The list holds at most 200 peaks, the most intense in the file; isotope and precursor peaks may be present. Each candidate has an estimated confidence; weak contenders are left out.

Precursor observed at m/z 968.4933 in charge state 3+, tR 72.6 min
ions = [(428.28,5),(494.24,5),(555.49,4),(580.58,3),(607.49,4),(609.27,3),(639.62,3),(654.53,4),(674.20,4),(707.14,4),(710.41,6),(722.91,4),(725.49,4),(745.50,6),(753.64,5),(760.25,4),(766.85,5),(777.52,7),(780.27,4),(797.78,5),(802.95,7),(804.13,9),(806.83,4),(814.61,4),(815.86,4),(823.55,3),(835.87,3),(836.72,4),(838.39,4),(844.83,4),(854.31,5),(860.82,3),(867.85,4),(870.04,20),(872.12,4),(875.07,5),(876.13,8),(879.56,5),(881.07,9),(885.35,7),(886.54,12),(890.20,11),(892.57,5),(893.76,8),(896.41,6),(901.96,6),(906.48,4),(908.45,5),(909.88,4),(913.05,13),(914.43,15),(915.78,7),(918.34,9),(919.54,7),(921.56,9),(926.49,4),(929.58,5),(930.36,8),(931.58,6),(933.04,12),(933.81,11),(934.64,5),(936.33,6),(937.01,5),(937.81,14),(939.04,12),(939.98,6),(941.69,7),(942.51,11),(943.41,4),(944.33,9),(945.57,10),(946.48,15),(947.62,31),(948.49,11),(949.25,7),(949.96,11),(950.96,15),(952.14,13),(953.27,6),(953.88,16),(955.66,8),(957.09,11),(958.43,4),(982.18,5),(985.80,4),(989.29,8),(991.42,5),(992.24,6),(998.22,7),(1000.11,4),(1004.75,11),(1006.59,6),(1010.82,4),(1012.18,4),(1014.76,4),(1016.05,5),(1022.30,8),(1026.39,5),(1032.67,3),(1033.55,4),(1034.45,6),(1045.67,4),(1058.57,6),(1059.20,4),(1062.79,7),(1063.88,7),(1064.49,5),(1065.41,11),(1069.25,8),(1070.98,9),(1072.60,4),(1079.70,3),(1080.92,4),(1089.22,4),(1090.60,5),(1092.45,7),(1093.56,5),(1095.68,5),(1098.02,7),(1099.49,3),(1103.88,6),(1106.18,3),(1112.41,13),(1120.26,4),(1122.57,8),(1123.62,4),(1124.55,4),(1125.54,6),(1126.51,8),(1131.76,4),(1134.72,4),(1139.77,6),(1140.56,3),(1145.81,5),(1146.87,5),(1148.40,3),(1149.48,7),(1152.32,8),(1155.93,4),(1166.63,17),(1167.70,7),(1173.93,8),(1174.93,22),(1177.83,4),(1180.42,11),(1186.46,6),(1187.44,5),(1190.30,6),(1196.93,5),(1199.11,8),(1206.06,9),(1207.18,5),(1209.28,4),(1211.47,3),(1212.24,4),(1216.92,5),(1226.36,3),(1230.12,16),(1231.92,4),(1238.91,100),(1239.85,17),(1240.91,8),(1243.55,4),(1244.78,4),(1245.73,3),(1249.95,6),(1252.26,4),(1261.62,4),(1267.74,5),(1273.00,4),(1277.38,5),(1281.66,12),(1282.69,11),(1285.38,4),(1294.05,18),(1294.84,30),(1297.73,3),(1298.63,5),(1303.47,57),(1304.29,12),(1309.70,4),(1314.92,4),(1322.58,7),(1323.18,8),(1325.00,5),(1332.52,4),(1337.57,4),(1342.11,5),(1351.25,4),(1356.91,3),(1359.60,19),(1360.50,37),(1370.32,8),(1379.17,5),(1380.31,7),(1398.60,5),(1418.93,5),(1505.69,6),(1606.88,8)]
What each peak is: 494.24 -> y4; 777.52 -> y7 +GLI; 1079.70 -> y10 +STN; 1166.63 -> y11 +S; 1281.66 -> y12 +D; 1505.69 -> y14 +SH; 1606.88 -> y15 +T; 804.13 -> y15++; 1004.75 -> y20++; 1238.91 -> y24++; 1303.47 -> y25++ +E; 1359.60 -> y26++ +I; 428.28 -> b3 +K(+57.02)IE; 896.41 -> b7; 1297.73 -> b12; 913.05 -> b17++; 1206.06 -> b23++; 947.62 -> b18-H2O++; 1370.32 -> b26-H2O++; 1167.70 -> y11 isotope; 1282.69 -> y12 isotope
Potential peptides:
1. K(+57.02)IEPELEGSSAVTSHDSSTNGLISFIK: 0.60
2. (+57.02)-KIEPELEGSSAVTSHDSSTNGLISFIK: 0.20
3. KIE(+57.02)PELEGSSAVTSHDSSTNGLISFIK: 0.05
Species: Mus musculus
Measured neutral mass: 2902.458 Da

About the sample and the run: Source organism: Mus musculus. Proteolysis: trypsin. These spectra were measured on LTQ Orbitrap Elite. Fragment tolerance: 0.5 m/z.